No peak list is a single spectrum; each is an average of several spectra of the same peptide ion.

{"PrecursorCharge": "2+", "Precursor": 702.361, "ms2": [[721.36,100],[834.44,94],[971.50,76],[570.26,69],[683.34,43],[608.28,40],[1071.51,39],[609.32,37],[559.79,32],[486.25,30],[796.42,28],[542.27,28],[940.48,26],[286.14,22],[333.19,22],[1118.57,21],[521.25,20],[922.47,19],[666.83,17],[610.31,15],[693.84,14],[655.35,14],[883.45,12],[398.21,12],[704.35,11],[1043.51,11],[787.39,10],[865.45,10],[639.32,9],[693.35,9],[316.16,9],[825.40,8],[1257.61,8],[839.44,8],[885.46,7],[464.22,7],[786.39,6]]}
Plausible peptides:
1. ADVFHILSGMWK, high, 99%
PTMs: none
Intensity explained: 91%
Bonds covered: 10 of 11
Order taken from the database: W11-K12
What each peak is:
- y2, 333.19
- y3, 464.22
- y4, 521.25
- y5, 608.28
- y6, 721.36
- y7, 834.44
- y8, 971.50
- y8²⁺, 486.25
- y9, 1118.57
- y9²⁺, 559.79
- y10²⁺, 609.32
- y11²⁺, 666.83
- b3, 286.14
- b5, 570.26
- b6, 683.34
- b7, 796.42
- b8, 883.45
- b9, 940.48
- b10, 1071.51
- y2-NH3, 316.16
- b8-H2O, 865.45
- b9-H2O, 922.47
- a5, 542.27
- a6, 655.35
- a10, 1043.51
- prec-H2O²⁺, 693.35
- prec-NH3²⁺, 693.84
- FHI internal, 398.21

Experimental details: Source organism: Zea mays. Fragmentation was done with CID.